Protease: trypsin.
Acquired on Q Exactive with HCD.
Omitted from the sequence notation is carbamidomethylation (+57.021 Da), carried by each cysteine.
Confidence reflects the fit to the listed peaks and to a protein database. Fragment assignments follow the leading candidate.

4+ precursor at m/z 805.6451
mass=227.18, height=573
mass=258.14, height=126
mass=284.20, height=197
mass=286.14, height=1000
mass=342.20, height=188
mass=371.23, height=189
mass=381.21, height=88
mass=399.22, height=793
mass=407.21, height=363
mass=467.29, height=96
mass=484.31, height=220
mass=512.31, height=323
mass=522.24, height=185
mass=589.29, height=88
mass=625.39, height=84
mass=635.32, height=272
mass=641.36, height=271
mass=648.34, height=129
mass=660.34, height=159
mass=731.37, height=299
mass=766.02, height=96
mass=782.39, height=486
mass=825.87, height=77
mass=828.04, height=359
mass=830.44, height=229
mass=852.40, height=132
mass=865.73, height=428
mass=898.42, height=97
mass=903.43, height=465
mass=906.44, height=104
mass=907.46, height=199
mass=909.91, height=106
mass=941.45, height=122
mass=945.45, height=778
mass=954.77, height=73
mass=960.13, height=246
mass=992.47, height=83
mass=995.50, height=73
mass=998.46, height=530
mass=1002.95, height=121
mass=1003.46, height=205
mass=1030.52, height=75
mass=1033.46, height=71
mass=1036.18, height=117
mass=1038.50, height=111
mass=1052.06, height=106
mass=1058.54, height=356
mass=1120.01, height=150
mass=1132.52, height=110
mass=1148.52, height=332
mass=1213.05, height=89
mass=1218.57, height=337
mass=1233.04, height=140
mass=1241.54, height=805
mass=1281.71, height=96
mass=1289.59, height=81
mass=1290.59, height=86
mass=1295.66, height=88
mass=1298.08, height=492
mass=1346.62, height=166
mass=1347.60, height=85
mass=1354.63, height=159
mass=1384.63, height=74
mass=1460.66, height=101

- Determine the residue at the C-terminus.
  Arginine (R)

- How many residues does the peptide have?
  It has 27 residues.

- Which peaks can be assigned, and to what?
  407.21 is y3, 522.24 is y4, 635.32 is y5, 782.39 is y6, 945.45 is y7, 1058.54 is y8, 1218.57 is y9, 1346.62 is y10, 1460.66 is y11, 852.40 is y13^2+, 909.91 is y14^2+, 1002.95 is y15^2+, 1120.01 is y17^2+, 1148.52 is y18^2+, 766.02 is y18^3+, 1213.05 is y19^2+, 1241.54 is y20^2+, 828.04 is y20^3+, 1298.08 is y21^2+, 865.73 is y21^3+, 1354.63 is y22^2+, 903.43 is y22^3+, 960.13 is y24^3+, 998.46 is y25^3+, 1036.18 is y26^3+, 227.18 is b2, 342.20 is b3, 399.22 is b4, 512.31 is b5, 625.39 is b6, 1233.04 is y20-NH3^2+, 1289.59 is y21-NH3^2+, 381.21 is b4-H2O, 371.23 is a4, 484.31 is a5, 284.20 is int GLL, 286.14 is int LDG, 1003.46 is y15^2+ M+1

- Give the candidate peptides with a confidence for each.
  ILDGLLLGEGPHWDDKNQCLYFLDMTR
Estimated probability: 99%

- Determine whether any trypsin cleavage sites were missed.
  1 skipped, after K16.

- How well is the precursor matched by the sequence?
  The calculated value is m/z 805.6455, and the resulting error is -0.5 ppm.